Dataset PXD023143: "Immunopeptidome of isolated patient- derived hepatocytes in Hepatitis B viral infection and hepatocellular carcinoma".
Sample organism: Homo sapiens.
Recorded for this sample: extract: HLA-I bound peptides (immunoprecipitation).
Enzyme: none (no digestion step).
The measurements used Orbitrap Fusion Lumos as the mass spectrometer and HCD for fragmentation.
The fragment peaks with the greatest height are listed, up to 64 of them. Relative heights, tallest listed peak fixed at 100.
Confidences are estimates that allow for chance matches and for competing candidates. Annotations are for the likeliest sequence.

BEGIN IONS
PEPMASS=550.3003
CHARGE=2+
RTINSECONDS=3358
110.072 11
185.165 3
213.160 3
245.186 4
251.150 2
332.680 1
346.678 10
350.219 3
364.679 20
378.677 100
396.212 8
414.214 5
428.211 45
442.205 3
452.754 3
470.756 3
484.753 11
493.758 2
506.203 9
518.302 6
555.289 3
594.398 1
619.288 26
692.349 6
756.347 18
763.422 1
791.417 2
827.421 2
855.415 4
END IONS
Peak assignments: 110.072 is H immonium, 185.165 is internal VL-CO, 213.160 is internal VL, 245.186 is y2, 251.150 is internal LH, 350.219 is internal LHV, 378.677 is b6++, 428.211 is b7++, 442.205 is b4-CH4SO, 484.753 is b8++, 506.203 is b4, 518.302 is p-CH4SO++, 555.289 is b5-CH4SO, 594.398 is y5, 619.288 is b5, 692.349 is b6-CH4SO, 756.347 is b6, 791.417 is b7-CH4SO, 827.421 is a7, 855.415 is b7
Likeliest peptide: RM(+15.99)SDLHVLL
Chance of being right: 0.99
Alternatives: none found
Chemical formula: C47H82N14O14S
Calculated monoisotopic mass: 1098.5856 Da
Intensity explained: 83%
Bonds covered: 5 of 8
From protein: Factor VII-activating protease (HABP2, Q14520)
Organism: Homo sapiens
Measured neutral mass: 1098.586 Da
Residues whose order the peaks leave open: R1-D4